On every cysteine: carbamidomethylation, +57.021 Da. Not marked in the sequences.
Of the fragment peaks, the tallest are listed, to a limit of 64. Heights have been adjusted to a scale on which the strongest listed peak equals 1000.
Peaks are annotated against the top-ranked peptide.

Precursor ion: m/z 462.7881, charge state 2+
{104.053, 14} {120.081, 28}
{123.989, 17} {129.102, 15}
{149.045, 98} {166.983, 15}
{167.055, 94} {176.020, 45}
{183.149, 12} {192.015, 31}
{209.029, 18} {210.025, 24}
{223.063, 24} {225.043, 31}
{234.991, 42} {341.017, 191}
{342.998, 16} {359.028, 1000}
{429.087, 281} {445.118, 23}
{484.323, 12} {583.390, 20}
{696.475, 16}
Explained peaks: y4 = 484.323; y5 = 583.390; y6 = 696.475; imm(M) = 104.053
First choice: MPLVVPIR
Confidence: 90%
Runners-up: none
Mods: none | Molecular formula: C43H77N11O9S | Precursor mass error: -1.1 ppm | Intensity explained: 3% | Cleavages seen: 3 of 7 | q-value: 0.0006 | Precursor neutral mass: 923.562 Da

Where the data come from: Protease used: trypsin. Instrument | Orbitrap Fusion. Processing: isotope clusters collapsed and converted to charge 1; other peaks left as measured.